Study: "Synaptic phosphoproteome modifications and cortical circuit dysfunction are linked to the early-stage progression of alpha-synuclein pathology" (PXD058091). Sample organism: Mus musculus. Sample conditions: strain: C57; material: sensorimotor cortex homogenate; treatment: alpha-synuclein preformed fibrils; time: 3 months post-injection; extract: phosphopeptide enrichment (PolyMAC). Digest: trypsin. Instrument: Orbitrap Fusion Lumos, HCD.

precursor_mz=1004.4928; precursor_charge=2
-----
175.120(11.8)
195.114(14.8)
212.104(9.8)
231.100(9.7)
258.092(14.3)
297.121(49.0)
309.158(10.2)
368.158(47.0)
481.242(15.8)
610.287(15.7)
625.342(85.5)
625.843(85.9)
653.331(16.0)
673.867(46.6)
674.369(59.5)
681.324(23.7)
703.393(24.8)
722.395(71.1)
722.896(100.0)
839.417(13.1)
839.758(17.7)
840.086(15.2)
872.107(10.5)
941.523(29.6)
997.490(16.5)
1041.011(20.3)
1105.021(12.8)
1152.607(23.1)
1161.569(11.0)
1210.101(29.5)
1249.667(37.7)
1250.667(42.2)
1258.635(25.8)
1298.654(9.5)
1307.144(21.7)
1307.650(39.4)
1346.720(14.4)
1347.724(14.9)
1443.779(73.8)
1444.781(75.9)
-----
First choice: (ac)-S(ph)AGGAVPPPPNPAVSFPAPR
Est. probability: 0.90
Alternatives: none
PTMs: acetylation on the N-terminus and phosphorylation on S1; Explained intensity: 71%; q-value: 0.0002; Source protein: Protein MAL2 (Mal2, Q8BI08); Position in protein: 2-21; Taxon: Mus musculus; Measured neutral mass: 2006.971 Da; Order not fixed by the main ion series: S1-V6, P10-N11, P12-V14, S15-P19
Peak assignments: 175.120 (y1), 195.114 (int. PP), 212.104 (int. PN), 297.121 (b4-H3PO4), 309.158 (int. PPN), 368.158 (b5-H3PO4), 625.342 (y12^2), 625.843 (y12^2 13C), 673.867 (y13^2), 674.369 (y6), 722.395 (y14^2), 722.896 (y14^2 13C), 941.523 (y9), 1152.607 (y11), 1249.667 (y12), 1250.667 (y12 13C), 1346.720 (y13), 1347.724 (y13 13C), 1443.779 (y14), 1444.781 (y14 13C)